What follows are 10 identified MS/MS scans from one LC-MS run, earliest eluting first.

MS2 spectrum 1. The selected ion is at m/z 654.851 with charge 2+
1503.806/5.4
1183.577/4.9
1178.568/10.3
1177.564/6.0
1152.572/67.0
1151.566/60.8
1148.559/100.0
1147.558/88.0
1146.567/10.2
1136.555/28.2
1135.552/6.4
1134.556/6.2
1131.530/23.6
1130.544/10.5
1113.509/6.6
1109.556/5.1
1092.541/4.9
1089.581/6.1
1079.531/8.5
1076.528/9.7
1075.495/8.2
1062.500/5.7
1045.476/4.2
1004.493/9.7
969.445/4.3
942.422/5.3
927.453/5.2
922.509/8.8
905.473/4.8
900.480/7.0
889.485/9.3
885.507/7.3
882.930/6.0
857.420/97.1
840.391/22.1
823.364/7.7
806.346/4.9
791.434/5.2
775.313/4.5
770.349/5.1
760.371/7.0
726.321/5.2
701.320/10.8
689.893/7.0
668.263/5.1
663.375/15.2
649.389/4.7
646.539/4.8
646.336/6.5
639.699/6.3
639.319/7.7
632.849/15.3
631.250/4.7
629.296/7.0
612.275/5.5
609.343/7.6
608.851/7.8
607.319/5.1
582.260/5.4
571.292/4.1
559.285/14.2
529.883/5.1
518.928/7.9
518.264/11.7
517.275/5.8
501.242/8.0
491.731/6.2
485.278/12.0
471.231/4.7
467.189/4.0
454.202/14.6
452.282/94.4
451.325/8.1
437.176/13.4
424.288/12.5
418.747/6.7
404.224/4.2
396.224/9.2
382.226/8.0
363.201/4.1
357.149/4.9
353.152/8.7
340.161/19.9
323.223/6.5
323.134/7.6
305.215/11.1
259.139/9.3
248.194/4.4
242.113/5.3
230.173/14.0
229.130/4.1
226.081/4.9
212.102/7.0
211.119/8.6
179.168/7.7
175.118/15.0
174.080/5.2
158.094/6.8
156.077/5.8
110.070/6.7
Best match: (+304.21)-FPNQNQTR (prob. 0.99)
Formula: C50[13C]7H90N16[15N]2O17
Bond coverage: 6 of 7
Peak labels:
y7	857.420
b1	452.282
y7-NH3	840.391
int(PNQ)	340.161
b3	663.375
y1	175.118
int(PNQN)	454.202
a1	424.288
y4	518.264
cleaved tag	305.215
y2-NH3	259.139
y4-NH3	501.242
y5-NH3	629.296
y6	760.371
y1-NH3	158.094
int(PNQNQ)	582.260
b4	791.434
int(NQN)	357.149
b5	905.473
y3	404.224

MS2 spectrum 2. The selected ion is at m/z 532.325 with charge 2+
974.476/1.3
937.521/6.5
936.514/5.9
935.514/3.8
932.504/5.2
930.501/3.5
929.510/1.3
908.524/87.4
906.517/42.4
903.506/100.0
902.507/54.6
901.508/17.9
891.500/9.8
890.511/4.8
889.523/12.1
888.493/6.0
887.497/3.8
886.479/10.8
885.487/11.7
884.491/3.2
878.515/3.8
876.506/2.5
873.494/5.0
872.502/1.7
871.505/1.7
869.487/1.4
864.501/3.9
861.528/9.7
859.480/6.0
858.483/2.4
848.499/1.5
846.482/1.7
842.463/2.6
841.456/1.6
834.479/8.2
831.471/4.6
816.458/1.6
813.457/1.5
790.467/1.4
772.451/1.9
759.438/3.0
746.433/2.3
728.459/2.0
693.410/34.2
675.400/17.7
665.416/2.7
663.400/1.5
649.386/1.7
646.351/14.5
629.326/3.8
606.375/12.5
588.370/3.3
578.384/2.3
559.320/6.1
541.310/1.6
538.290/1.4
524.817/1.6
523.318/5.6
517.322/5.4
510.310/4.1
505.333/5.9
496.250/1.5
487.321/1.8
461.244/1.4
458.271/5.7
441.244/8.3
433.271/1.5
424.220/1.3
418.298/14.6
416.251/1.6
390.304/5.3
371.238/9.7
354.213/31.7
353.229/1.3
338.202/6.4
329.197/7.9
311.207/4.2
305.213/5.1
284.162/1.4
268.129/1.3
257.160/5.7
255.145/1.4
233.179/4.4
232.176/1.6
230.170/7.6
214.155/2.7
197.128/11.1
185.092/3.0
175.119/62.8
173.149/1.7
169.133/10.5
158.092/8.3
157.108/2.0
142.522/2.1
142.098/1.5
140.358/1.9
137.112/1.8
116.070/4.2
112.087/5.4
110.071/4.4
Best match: (+304.21)-LSTSPVR (prob. 0.99)
Formula: C40[13C]7H83N11[15N]2O14
Bond coverage: 6 of 6
Peak labels:
y1	175.119
b4	693.410
y3-NH3	354.213
b4-H2O	675.400
b1	418.298
y6	646.351
b3	606.375
b6	889.523
y3	371.238
y1-NH3	158.092
y4-NH3	441.244
y5	559.320
b2	505.333
y4	458.271
y2-NH3	257.160
p-H2O++	523.318
immonium R-NH3	112.087
a1	390.304
cleaved tag	305.213
y6-NH3	629.326
b3-H2O	588.370
a4	665.416
a3	578.384
y1-H2O	157.108
b5-H2O	772.451
b2-H2O	487.321
y5-H2O	541.310
b5	790.467
int(SPV)	284.162
y3-H2O	353.229

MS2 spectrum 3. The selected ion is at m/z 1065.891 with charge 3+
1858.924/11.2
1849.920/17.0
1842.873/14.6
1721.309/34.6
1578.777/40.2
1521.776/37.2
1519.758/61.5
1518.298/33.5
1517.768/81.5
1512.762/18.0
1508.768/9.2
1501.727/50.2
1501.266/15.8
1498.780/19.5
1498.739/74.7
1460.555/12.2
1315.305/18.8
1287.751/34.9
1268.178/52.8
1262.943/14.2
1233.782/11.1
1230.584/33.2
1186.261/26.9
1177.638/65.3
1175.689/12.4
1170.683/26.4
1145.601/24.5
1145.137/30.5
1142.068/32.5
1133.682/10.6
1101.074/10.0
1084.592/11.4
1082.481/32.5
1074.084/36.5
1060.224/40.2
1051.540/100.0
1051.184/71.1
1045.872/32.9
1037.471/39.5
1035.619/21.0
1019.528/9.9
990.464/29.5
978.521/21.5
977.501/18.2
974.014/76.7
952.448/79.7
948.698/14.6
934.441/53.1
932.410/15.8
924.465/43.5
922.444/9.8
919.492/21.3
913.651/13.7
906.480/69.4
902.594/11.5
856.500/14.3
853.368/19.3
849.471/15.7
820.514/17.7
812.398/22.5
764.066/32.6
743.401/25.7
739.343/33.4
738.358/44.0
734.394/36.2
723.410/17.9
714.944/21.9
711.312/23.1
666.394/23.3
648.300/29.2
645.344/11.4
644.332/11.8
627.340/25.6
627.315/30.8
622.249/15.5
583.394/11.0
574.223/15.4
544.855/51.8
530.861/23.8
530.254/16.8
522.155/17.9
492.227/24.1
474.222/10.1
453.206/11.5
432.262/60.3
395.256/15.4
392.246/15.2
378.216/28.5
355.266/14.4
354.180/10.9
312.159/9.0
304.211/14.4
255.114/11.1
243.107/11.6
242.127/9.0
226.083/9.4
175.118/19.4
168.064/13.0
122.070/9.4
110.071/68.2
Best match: (+304.21)-K(+304.21)THIQDNHDGTYTVAYVPDVTGR (prob. 0.99)
Formula: C128[13C]14H221N35[15N]4O44
Bond coverage: 12 of 22
Peak labels:
b13-H2O++	1051.540
y14	1498.739
y8	906.480
immonium H	110.071
y11	1177.638
y4	432.262
b17-NH3++	1268.178
b4++	544.855
p-NH3+++	1060.224
y6-NH3	627.315
y18++	990.464
y7	743.401
b15++	1145.601
b6++	666.394
b11-H2O++	919.492
y1	175.118
y9	977.501
b7++	723.410
y5-NH3	530.254
b9++	849.471
y6	644.332
b14-H2O++	1101.074

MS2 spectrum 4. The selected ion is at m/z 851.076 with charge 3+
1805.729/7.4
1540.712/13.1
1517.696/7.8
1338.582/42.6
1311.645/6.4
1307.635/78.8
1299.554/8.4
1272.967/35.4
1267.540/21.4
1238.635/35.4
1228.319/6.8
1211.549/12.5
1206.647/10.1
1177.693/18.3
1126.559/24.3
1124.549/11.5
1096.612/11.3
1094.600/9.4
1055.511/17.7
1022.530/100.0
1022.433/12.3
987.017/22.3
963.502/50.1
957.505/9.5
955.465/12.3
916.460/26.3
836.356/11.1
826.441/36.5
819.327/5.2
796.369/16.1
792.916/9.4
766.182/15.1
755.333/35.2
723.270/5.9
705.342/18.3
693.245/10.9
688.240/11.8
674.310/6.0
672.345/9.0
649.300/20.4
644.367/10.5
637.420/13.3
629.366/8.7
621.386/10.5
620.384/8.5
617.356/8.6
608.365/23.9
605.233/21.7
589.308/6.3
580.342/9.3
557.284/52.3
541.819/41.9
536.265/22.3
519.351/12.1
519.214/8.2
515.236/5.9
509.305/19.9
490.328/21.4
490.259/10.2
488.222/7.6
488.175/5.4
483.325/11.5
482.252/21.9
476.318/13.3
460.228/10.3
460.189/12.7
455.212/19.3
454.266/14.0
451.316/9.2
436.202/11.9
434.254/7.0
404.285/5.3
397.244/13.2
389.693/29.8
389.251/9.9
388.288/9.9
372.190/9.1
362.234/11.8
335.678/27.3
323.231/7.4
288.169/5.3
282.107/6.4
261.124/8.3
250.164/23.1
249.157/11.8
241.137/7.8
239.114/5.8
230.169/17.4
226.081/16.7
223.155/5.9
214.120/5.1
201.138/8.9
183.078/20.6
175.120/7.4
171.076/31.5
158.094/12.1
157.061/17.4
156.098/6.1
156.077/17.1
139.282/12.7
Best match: (+304.21)-GFPYGHLHASNVMLDGDTC(+57.02)R (prob. 0.99)
Formula: C104[13C]7H168N30[15N]2O33S2
Bond coverage: 11 of 19
Peak labels:
b6	963.502
y12	1338.582
b5	826.441
b6++	482.252
y11	1267.540
b2	509.305
y1-NH3	158.094
y3	436.202
b1	362.234
y7	836.356
b12++	792.916
y1	175.120
y6	723.270
y7-NH3	819.327

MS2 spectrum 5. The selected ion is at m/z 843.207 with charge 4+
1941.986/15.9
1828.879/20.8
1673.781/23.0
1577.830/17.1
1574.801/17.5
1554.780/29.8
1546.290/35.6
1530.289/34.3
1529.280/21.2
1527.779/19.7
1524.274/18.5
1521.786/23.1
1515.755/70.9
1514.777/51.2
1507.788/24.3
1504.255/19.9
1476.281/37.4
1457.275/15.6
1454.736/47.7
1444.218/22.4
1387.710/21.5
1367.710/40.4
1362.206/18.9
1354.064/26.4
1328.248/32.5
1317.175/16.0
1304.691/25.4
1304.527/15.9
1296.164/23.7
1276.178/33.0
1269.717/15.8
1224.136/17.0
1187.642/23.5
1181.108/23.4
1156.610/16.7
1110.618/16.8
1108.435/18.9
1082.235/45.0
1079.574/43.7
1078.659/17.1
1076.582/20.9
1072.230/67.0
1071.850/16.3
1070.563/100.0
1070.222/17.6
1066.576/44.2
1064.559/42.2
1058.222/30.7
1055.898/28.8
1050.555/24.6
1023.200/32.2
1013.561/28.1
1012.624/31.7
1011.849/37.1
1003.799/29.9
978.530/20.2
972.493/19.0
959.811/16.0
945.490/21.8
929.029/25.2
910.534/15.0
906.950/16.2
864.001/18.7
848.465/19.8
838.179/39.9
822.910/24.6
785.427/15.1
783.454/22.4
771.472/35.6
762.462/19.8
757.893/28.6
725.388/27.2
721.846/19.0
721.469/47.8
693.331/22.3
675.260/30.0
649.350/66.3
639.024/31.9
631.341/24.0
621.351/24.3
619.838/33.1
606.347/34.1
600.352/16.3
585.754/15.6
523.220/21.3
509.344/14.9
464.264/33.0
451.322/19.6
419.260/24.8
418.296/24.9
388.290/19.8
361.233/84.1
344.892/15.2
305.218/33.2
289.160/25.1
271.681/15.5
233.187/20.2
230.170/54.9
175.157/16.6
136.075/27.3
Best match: (+304.21)-NTEISFK(+304.21)LGQEFEETTADNRK(+304.21) (prob. 0.99)
Formula: C129[13C]21H240N32[15N]6O48
Bond coverage: 12 of 20
Peak labels:
y3++	361.233
b3	649.350
y10	1514.777
y3	721.469
b13++	1066.576
y9	1367.710
y20++	1476.281
b8++	771.472
y8++	619.838
y10++	757.893
y17++	1304.691
b1	419.260
a3	621.351
b3-H2O	631.341
y17-NH3++	1296.164
y15++	1187.642
y13	1828.879
b6-H2O	978.530
b8-H2O++	762.462
y1	451.322
b10++	864.001
y14	1941.986

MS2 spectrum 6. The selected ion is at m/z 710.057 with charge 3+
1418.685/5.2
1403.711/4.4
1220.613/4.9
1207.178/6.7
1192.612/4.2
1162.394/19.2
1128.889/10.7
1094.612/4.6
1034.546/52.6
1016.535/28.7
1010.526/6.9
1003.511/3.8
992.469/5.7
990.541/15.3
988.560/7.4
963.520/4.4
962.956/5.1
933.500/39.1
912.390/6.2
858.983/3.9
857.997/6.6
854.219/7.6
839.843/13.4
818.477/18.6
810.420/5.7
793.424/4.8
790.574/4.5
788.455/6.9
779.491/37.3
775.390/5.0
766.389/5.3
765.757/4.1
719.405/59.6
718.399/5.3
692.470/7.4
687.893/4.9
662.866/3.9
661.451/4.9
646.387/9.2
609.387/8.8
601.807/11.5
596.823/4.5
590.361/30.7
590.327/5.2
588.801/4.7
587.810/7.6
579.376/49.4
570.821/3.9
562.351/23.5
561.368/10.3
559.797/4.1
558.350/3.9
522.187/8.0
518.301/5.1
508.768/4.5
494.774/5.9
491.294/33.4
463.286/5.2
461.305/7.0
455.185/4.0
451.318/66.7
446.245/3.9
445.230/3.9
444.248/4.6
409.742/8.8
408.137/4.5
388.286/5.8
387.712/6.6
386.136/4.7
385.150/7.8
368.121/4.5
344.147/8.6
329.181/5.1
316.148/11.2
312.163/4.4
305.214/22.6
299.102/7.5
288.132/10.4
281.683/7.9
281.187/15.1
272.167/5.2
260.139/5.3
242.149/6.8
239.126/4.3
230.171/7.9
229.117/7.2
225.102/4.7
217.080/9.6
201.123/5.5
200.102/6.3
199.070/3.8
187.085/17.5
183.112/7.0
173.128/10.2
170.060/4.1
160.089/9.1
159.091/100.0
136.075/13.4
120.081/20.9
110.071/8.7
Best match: (+304.21)-WVEVDTWESLQK(+304.21) (prob. 0.99)
Formula: C86[13C]14H152N18[15N]4O28
Bond coverage: 11 of 11
Peak labels:
immonium W	159.091
y1	451.318
b3	719.405
b6	1034.546
y2	579.376
b5	933.500
y4	779.491
b1	491.294
b2	590.361
b6-H2O	1016.535
y2-NH3	562.351
cleaved tag	305.214
b4	818.477
int(VDT)	316.148
int(TW)	288.132
y2-H2O	561.368
int(SL-CO)	173.128
int(DT)	217.080
int(EVD)	344.147
y2-NH3++	281.683
y3	692.470
int(VE)	229.117
int(SL-H2O)	183.112
int(LQ)	242.149
y11-H2O++	810.420
int(SL)	201.123
int(TW-CO)	260.139
b9-H2O	1418.685
int(SLQ)	329.181
b7	1220.613
y6	1094.612
int(DT-H2O)	199.070

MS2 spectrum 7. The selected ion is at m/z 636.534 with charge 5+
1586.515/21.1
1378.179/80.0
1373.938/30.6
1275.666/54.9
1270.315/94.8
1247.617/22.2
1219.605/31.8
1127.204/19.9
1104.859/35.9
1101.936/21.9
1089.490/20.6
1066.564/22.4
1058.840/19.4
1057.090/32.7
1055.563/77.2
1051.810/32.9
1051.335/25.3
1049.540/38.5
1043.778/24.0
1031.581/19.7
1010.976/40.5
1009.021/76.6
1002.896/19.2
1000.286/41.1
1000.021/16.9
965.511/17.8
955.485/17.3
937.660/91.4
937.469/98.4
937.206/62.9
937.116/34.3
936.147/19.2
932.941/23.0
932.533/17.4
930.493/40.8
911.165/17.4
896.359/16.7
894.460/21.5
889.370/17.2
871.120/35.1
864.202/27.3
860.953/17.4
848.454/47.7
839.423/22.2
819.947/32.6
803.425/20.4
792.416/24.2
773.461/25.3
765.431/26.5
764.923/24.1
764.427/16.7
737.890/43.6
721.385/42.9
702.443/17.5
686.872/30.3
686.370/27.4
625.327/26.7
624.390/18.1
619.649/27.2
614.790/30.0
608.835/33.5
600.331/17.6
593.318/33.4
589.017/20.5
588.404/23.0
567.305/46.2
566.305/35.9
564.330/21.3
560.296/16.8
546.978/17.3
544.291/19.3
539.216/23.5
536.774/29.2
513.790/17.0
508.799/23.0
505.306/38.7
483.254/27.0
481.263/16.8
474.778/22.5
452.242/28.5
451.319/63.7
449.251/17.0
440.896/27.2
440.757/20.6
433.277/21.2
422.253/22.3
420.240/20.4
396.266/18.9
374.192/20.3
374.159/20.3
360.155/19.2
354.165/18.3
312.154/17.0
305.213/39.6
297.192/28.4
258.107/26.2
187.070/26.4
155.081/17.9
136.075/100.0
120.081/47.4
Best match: (+304.21)-DFPGAAGEISAYGPGLVSIAVVQDGDGRR (prob. 0.90)
Formula: C133[13C]7H221N37[15N]2O45
Bond coverage: 13 of 28
Peak labels:
immonium Y	136.075
y20++	1009.021
y17++	848.454
immonium F	120.081
b2	567.305
b4	721.385
cleaved tag	305.213
b8	1049.540
y11++	593.318
y16++	819.947
y13++ iso1	686.872
y10++	536.774
y13++	686.370
int(AGE)	258.107
b5	792.416
b1	420.240
y19++	965.511
y16+++	546.978
y20-H2O++	1000.021
y5	560.296
a5	764.427

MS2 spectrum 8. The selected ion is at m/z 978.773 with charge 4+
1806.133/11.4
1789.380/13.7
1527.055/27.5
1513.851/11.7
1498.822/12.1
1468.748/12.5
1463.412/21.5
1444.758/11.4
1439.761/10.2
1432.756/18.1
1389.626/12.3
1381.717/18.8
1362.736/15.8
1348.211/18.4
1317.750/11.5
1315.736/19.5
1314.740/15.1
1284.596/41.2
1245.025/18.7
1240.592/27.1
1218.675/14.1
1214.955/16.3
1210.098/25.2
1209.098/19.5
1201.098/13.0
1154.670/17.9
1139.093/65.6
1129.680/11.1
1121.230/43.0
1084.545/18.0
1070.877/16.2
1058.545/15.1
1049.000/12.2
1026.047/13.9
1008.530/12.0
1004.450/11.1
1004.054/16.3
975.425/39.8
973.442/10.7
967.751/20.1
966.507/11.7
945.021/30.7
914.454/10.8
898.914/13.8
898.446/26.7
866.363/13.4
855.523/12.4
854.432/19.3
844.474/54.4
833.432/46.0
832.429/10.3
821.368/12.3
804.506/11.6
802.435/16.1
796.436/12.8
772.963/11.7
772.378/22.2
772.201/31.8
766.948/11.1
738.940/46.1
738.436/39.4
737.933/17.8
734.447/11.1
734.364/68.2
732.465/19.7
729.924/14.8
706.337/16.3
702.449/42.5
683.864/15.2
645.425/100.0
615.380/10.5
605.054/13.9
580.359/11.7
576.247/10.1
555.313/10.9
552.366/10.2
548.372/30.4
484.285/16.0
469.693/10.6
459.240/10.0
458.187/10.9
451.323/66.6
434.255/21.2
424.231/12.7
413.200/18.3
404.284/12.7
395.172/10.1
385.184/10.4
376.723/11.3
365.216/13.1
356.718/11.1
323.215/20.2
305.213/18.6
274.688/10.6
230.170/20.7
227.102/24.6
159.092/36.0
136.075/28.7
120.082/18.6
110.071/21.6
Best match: (+304.21)-EGQDVPLK(+304.21)PDAEYPEWLFEMNLGPPK(+304.21) (prob. 0.90)
Formula: C162[13C]21H278N34[15N]6O51S
Bond coverage: 11 of 25
Peak labels:
y3	645.425
b4	734.364
y1	451.323
b15++	1139.093
b10++	844.474
b8++ iso1	738.940
b5	833.432
y4	702.449
b8++	738.436
immonium W	159.092
y2	548.372
immonium Y	136.075
y18-H2O++	1210.098
b1	434.255
y3++	323.215
immonium F	120.082
cleaved tag	305.213
b8-NH3++	729.924
b13++	1026.047
int(LGPP)	365.216
int(PLK(+304.21)PD)	855.523
y2++	274.688
int(YPEW)	576.247

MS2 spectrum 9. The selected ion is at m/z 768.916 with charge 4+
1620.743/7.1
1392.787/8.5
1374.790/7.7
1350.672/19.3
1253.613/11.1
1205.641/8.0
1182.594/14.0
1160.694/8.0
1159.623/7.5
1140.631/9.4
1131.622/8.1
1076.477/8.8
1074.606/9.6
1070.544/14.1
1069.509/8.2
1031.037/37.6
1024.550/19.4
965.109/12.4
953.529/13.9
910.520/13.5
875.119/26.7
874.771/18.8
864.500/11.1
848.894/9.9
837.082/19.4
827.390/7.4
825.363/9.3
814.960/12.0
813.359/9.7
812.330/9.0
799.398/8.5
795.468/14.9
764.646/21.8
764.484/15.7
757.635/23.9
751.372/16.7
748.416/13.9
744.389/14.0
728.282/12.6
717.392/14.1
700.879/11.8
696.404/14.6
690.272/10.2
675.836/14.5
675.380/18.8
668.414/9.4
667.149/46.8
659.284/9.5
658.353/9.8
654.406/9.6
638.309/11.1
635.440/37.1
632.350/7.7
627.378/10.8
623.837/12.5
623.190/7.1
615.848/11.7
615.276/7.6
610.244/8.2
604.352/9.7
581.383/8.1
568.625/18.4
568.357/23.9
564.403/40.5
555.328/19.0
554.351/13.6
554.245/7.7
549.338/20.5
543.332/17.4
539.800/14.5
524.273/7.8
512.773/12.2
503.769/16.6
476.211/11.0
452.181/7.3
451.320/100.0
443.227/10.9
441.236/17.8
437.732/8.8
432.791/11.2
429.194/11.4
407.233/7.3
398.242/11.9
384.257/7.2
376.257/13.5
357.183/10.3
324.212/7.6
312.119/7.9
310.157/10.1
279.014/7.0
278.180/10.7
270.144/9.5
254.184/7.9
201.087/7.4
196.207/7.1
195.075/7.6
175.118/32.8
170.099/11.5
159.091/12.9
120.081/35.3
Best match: (+304.21)-LMFVNDVNLENSSLEEAVEALK(+304.21) (prob. 0.90)
Formula: C123[13C]14H224N28[15N]4O44S
Bond coverage: 9 of 21
Peak labels:
y1	451.320
y2	564.403
y3	635.440
immonium F	120.081
p-NH3++++	764.646
b2	549.338
b6	1024.550
y4	764.484
b4	795.468
b3	696.404
int(EEAV)	429.194
int(FVND)	476.211
a3	668.414
y10	1392.787
y10-H2O	1374.790

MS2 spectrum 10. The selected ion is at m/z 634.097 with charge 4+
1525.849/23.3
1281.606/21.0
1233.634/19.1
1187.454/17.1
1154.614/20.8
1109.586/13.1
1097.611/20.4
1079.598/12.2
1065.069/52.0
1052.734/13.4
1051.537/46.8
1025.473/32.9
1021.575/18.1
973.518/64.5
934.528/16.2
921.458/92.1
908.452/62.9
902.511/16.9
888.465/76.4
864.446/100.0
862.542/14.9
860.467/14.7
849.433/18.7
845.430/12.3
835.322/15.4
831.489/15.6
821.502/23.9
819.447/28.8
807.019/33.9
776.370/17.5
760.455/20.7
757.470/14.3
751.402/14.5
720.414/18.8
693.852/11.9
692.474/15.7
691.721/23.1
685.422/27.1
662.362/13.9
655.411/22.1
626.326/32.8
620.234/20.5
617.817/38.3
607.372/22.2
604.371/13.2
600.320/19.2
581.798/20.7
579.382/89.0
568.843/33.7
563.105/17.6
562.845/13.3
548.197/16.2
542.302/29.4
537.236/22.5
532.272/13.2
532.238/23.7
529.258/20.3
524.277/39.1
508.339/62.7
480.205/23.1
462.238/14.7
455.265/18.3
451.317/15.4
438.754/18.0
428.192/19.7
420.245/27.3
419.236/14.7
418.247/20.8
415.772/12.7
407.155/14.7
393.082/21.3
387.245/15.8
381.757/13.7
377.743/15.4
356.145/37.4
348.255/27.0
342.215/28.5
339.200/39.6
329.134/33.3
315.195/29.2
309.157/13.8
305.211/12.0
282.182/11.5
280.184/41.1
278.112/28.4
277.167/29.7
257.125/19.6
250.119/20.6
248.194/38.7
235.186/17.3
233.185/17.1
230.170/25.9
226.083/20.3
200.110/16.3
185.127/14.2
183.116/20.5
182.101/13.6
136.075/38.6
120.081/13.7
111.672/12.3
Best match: (+304.21)-DLPEEYLSAIYNEIAGK(+304.21) (prob. 0.99)
Formula: C103[13C]14H183N21[15N]4O36
Bond coverage: 8 of 16
Peak labels:
y3	579.382
b5	888.465
y2	508.339
b6	1051.537
immonium Y	136.075
b1	420.245
y5	821.502
b8-H2O	1233.634
y4	692.474
y1	451.317
a5	860.467

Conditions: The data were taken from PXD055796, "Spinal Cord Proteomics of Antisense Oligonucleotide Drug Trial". Species of origin: Homo sapiens. Recorded for this sample: run type: fraction series; material: spinal cord tissue; extract: high-pH reversed-phase peptide fraction; fraction: 87. The peptides result from digestion with trypsin. Instrument: Orbitrap Astral (fragmentation by HCD).